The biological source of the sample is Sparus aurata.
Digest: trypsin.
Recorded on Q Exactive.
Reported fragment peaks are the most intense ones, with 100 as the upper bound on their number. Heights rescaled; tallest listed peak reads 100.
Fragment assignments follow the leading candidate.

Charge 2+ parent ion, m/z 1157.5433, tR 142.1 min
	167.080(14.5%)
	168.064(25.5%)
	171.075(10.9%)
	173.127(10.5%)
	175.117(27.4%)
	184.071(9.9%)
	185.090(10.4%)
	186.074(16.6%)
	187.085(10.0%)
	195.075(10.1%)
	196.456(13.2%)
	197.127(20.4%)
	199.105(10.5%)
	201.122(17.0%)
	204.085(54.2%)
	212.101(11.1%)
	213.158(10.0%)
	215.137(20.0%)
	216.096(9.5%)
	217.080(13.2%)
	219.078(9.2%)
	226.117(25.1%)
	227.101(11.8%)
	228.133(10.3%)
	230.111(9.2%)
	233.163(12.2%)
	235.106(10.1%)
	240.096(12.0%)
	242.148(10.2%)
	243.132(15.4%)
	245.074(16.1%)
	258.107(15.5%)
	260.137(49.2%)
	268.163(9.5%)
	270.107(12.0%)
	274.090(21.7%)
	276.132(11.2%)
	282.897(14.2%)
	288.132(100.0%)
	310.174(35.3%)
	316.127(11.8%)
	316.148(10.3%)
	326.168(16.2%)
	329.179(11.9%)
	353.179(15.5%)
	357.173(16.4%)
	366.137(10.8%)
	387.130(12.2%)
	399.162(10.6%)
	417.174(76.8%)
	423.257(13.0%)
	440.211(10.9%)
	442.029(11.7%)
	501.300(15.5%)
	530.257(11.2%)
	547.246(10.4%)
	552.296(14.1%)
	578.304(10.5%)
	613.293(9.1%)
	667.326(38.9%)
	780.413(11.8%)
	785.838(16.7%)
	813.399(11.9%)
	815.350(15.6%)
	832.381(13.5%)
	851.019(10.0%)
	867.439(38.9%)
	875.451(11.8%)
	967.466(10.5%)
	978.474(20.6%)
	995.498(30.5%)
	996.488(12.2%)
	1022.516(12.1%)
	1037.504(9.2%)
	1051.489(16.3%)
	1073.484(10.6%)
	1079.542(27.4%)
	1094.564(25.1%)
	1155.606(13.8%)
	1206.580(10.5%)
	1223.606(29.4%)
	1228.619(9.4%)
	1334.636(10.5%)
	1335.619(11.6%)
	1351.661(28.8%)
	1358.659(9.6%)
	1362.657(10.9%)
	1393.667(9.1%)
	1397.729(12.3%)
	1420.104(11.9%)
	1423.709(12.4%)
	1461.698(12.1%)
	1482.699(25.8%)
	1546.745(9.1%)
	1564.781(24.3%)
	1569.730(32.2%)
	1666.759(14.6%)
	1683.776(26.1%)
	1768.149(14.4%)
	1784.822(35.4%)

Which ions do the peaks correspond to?
173.127 -> internal SI-28; 197.127 -> internal LT-18; 201.122 -> internal SI; 215.137 -> internal LT; 216.096 -> internal TN; 217.080 -> internal DE-28; 219.078 -> internal SM; 228.133 -> internal VQ; 230.111 -> internal QE-28; 240.096 -> internal QE-18; 243.132 -> internal EL; 245.074 -> internal DE; 258.107 -> internal QE; 260.137 -> a2; 288.132 -> b2; 310.174 -> y2; 316.127 -> internal WE; 316.148 -> internal SID; 329.179 -> internal LTN; 357.173 -> internal QEV; 399.162 -> b3-18; 417.174 -> b3; 423.257 -> y3; 530.257 -> b4; 552.296 -> y4; 613.293 -> b5-18; 667.326 -> y5; 780.413 -> y6; 815.350 -> b7-17; 832.381 -> b7; 867.439 -> y7; 978.474 -> y8-17; 995.498 -> y8; 1094.564 -> y9; 1206.580 -> y10-17; 1223.606 -> y10; 1334.636 -> y11-17; 1351.661 -> y11; 1482.699 -> y12; 1569.730 -> y13; 1666.759 -> y14-17; 1683.776 -> y14; 1784.822 -> y15

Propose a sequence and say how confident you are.
TWELTNSMQEVQSIDEIYK
Conf.: firm